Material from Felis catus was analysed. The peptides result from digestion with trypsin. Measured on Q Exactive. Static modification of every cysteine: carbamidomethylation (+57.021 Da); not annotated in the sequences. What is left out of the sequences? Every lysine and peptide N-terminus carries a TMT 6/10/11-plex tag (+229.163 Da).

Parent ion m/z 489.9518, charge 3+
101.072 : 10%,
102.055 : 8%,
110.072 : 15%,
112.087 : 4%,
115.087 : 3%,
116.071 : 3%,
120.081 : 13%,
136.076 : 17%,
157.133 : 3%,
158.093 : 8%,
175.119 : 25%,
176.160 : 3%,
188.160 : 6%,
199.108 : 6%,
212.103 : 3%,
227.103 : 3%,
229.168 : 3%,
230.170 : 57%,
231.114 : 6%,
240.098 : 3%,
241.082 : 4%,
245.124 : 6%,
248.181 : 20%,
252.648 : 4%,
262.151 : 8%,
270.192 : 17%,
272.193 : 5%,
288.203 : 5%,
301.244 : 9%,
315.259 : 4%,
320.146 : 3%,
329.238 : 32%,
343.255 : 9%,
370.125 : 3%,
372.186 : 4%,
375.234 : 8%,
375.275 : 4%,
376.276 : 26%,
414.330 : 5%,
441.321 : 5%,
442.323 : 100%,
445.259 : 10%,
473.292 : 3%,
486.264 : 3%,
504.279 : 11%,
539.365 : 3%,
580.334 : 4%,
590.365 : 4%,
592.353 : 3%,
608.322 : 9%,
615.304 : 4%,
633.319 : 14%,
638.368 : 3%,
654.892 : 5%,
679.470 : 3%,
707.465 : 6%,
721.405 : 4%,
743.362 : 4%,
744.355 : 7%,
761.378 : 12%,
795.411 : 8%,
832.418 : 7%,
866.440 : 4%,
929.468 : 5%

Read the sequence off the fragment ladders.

Taking the precursor at m/z 489.9518 with its charge of 3+, we get a neutral mass of 1466.834 Da.

y fragments, read from the C-terminus, starting with one water and one proton (19.018):
y1 175.119: +156.101 = R
y2 262.151: +87.032 = S
y3 375.234: +113.083 = L/I
y4 504.279: +129.045 = E
y5 633.319: +129.040 = E
y6 761.378: +128.059 = Q
y7 832.418: +71.040 = A
y8 929.468: +97.050 = P
The gap from the last y ion to the whole peptide (MH+) is 538.37, which corresponds to an open gap

b series | from N-terminus | start H+ (1.007):
b1 329.238: +328.231 = V with the terminal +229.16
b2 442.323: +113.085 = L/I
b 707.465: +265.142 = an open gap

Across the two ladders, b 442.323 to the complement of y 929.468: 97.06 = P

Assigned peptide VLPPAQEELSR, theoretical mass 1466.830 Da. The mass differences alone cannot distinguish L from I.

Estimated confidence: 99%
Matched peaks: 175.119 is y1 +R, 262.151 is y2 +S, 375.234 is y3 +L, 504.279 is y4 +E, 633.319 is y5 +E, 761.378 is y6 +Q, 832.418 is y7 +A, 929.468 is y8 +P, 329.238 is b1 +V, 442.323 is b2 +L, 707.465 is b5 +PPA, 158.093 is y1-NH3, 245.124 is y2-NH3, 486.264 is y4-H2O, 615.304 is y5-H2O, 743.362 is y6-H2O, 744.355 is y6-NH3, 372.186 is y6-H2O 2+, 301.244 is a1, 414.330 is a2, 679.470 is a5, 101.072 is Imm-Q, 102.055 is Imm-E, 112.087 is Imm-R-NH3, 230.170 is intact tag